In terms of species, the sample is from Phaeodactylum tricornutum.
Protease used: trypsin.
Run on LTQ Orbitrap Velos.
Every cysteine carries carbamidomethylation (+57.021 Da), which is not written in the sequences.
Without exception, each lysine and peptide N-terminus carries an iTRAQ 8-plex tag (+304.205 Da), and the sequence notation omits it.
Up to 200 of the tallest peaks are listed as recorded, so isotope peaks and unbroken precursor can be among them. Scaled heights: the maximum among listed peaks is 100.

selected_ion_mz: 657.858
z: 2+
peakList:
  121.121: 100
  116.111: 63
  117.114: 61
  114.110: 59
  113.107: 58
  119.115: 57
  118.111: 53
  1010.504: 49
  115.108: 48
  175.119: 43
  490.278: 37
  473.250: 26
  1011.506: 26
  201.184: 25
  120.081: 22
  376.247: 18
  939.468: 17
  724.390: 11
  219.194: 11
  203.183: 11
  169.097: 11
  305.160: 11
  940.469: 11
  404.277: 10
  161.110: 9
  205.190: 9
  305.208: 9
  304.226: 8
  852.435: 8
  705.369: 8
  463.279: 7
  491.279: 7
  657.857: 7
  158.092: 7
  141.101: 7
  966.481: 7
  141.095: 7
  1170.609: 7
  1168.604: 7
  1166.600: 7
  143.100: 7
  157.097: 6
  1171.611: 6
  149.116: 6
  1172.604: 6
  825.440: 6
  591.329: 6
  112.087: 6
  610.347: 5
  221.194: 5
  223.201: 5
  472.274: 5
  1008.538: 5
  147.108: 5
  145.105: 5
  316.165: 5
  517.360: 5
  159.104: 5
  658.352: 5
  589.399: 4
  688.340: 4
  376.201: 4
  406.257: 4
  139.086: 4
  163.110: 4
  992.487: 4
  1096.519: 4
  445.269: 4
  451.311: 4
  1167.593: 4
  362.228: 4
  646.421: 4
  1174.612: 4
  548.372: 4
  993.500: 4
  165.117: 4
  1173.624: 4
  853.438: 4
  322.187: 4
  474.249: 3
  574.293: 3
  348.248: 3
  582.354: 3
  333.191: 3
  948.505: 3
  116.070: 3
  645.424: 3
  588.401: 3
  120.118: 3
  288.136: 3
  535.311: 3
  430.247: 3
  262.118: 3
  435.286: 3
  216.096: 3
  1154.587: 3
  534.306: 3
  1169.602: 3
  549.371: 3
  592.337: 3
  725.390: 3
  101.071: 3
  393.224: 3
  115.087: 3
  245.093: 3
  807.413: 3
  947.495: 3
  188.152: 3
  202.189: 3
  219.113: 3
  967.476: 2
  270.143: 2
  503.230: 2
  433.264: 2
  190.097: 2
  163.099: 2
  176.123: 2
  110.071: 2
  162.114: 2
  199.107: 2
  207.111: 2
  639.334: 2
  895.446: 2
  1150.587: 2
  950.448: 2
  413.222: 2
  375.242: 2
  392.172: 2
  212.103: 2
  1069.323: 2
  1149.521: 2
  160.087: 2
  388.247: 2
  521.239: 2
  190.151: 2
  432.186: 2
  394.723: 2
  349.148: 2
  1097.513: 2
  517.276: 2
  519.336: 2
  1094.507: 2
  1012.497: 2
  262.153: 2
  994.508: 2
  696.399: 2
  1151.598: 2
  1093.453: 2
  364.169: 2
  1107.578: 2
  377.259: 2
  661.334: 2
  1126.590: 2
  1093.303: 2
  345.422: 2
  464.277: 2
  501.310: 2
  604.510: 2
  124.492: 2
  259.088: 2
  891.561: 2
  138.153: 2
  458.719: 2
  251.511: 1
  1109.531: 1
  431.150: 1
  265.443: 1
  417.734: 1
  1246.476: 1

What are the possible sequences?
1) ASFNTPAFR [99%]

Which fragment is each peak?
[(175.119, "y1"), (322.187, "y2"), (393.224, "y3"), (490.278, "y4"), (591.329, "y5"), (705.369, "y6"), (852.435, "y7"), (939.468, "y8"), (376.247, "b1"), (463.279, "b2"), (610.347, "b3"), (724.390, "b4"), (825.440, "b5"), (158.092, "y1-NH3"), (305.160, "y2-NH3"), (376.201, "y3-NH3"), (473.250, "y4-NH3"), (574.293, "y5-NH3"), (688.340, "y6-NH3"), (445.269, "b2-H2O"), (348.248, "a1"), (435.286, "a2"), (582.354, "a3"), (696.399, "a4"), (657.857, "prec++"), (270.143, "int. TPA"), (316.165, "int. PAF"), (349.148, "int. SFN"), (112.087, "immonium R-NH3"), (113.107, "reporter ion"), (114.110, "reporter ion"), (115.108, "reporter ion"), (116.111, "reporter ion"), (117.114, "reporter ion"), (118.111, "reporter ion"), (119.115, "reporter ion"), (120.118, "reporter ion"), (121.121, "reporter ion"), (176.123, "y1 iso1"), (474.249, "y4-NH3 iso1"), (491.279, "y4 iso1"), (592.337, "y5 iso1"), (725.390, "b4 iso1"), (853.438, "y7 iso1"), (940.469, "y8 iso1")]

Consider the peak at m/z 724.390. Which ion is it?
m/z 724.390 is labelled b4, which refers to the first 4 residues (ASFN), charge 1+.